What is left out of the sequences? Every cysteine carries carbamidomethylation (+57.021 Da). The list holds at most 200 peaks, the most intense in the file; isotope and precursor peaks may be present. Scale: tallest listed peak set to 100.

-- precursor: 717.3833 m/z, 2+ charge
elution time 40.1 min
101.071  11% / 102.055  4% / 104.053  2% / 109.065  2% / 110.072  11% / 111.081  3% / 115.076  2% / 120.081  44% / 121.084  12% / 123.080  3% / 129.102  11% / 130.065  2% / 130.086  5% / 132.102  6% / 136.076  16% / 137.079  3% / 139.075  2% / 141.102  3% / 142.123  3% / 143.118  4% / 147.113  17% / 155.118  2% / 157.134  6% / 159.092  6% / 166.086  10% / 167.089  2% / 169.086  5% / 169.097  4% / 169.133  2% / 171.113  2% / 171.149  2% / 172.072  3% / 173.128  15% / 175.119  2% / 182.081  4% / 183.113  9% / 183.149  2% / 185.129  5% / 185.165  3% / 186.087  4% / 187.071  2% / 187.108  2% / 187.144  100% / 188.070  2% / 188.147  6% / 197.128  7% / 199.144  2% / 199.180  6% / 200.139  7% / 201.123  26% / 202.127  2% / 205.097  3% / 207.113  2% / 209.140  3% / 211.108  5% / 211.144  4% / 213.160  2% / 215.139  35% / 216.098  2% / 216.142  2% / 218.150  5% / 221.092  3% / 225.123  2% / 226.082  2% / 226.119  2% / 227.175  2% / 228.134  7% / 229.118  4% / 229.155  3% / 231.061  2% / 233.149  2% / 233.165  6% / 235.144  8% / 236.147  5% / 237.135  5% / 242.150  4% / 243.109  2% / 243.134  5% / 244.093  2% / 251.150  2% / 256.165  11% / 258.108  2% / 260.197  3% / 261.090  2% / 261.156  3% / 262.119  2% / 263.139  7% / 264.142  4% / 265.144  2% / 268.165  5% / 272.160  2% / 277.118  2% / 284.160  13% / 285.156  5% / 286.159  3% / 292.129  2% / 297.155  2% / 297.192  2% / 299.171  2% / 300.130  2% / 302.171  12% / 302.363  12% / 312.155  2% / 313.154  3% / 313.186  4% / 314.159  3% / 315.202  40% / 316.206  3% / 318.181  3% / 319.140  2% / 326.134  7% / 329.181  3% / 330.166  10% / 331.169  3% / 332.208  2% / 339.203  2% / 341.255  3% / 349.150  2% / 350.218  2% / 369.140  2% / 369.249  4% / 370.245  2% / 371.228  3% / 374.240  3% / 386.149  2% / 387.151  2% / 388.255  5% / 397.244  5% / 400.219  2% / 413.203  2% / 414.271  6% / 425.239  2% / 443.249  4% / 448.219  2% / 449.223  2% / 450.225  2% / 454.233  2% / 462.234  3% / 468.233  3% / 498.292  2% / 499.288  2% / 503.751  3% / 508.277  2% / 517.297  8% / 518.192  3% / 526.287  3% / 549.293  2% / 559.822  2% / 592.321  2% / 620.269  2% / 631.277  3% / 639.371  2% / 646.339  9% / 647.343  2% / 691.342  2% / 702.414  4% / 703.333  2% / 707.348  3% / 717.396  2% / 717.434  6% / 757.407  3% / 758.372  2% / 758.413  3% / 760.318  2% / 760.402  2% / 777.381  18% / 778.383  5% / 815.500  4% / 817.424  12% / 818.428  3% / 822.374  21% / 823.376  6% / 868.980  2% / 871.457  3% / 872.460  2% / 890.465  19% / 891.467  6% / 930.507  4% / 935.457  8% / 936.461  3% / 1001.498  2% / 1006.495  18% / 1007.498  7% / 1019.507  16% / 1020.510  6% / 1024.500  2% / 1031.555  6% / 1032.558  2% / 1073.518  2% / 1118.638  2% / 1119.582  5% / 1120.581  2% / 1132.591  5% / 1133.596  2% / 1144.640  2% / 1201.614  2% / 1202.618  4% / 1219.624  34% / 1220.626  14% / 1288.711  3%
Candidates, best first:
1. TISLELMEEQIK | 99%
Modifications: none
Molecular formula: C62H108N14O22S
Bond coverage: 10 of 11
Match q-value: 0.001
Residues the ladder does not order: T1-I2
Explained peaks: 147.113 = y1, 260.197 = y2, 388.255 = y3, 517.297 = y4, 646.339 = y5, 777.381 = y6, 890.465 = y7, 1019.507 = y8, 1132.591 = y9, 1219.624 = y10, 215.139 = b2, 302.171 = b3, 129.102 = y1-H2O, 130.086 = y1-NH3, 370.245 = y3-H2O, 371.228 = y3-NH3, 499.288 = y4-H2O, 1001.498 = y8-H2O, 1201.614 = y10-H2O, 197.128 = b2-H2O, 284.160 = b3-H2O, 397.244 = b4-H2O, 526.287 = b5-H2O, 639.371 = b6-H2O, 187.144 = a2, 312.155 = SLE-H2O internal, 330.166 = SLE internal, 369.140 = EEQ-H2O internal, 387.151 = EEQ internal, 443.249 = ISLE internal, 518.192 = MEEQ internal, 101.071 = immonium Q, 102.055 = immonium E, 104.053 = immonium M, 188.147 = a2 isotope, 216.142 = b2 isotope, 331.169 = SLE internal isotope, 647.343 = y5 isotope, 778.383 = y6 isotope, 891.467 = y7 isotope, 1020.510 = y8 isotope, 1133.596 = y9 isotope, 1220.626 = y10 isotope

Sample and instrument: Origin (species): Legionella pneumophila. Protease for the digest: trypsin. Instrument: Q Exactive (fragmentation by HCD).